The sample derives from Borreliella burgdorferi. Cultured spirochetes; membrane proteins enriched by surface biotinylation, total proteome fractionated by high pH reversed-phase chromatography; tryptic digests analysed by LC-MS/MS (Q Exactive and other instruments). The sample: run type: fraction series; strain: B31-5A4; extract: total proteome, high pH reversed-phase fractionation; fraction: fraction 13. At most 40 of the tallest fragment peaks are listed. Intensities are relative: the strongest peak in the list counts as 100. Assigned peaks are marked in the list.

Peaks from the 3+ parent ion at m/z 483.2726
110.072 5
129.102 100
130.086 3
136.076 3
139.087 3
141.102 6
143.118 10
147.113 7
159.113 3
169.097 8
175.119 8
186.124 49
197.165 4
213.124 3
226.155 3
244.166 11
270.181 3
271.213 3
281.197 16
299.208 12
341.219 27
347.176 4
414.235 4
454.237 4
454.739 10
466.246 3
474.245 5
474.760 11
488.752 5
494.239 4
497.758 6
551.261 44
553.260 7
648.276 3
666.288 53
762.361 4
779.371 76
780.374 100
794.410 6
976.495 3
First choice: unassigned